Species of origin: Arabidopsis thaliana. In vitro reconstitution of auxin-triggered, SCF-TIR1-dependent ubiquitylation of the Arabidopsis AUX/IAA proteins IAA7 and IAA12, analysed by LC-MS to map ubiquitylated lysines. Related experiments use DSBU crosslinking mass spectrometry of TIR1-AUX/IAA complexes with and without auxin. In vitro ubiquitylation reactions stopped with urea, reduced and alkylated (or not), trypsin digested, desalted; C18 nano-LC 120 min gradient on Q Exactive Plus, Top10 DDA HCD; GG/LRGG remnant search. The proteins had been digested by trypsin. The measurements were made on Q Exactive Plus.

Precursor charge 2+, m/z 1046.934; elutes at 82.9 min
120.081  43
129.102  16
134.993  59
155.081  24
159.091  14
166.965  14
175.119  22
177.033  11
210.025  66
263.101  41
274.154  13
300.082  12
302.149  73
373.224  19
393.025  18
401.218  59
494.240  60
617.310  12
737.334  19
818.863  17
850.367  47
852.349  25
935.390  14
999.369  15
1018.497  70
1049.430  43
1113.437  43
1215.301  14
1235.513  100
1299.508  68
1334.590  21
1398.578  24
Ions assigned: 175.119 y(1) | 494.240 y(4) | 737.334 y(6) | 852.349 y(7) | 999.369 y(8) | 1113.437 y(9) | 1299.508 y(10) | 1398.578 y(11) | 850.367 y(14)++ | 263.101 b(2) | 935.390 y(8)-CH4SO | 1049.430 y(9)-CH4SO | 1235.513 y(10)-CH4SO | 302.149 int(PGF) | 401.218 int(PGFV) | 120.081 imm. F | 159.091 imm. W
Possible identities:
1. FDMPGFVWNM(ox)DQDSTMR (very strong, 99%)
Modified residues: oxidation on M10
Formula: C90H129N23O29S3
Matched intensity: 65%
Precursor neutral mass: 2091.853 Da
Stretches of unproven order: F1-D2, P4-F6, Q12-D13, S14-M16